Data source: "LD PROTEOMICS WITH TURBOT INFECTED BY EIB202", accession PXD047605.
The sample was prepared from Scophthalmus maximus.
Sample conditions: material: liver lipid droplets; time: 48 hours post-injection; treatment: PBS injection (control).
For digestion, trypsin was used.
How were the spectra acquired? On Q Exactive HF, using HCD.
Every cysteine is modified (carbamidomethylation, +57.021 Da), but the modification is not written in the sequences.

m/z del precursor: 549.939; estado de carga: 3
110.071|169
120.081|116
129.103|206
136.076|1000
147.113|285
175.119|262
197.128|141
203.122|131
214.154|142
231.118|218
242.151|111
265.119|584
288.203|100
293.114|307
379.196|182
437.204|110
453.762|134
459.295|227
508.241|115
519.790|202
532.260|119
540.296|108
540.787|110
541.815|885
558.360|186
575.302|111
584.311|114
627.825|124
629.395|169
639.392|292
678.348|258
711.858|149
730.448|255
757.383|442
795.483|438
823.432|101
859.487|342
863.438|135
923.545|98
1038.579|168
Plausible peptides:
1. YETSEN[Deamidated]QGVTHLLR - 98%
Modifications: deamidation on N6 | Monoisotopic mass: 1646.7900 Da | Explained intensity: 47% | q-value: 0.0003 | Order taken from the database: Y1-E2, G8-V9, T10-L12
Assigned peaks: 110.071: H immonium, 136.076: Y immonium, 175.119: y1, 265.119: a2, 288.203: y2, 293.114: b2, 453.762: y8-NH3(2+), 519.790: y9(2+), 575.302: y10-H2O(2+), 584.311: y10(2+), 627.825: y11(2+), 639.392: y5, 678.348: y12(2+), 795.483: y7, 923.545: y8, 1038.579: y9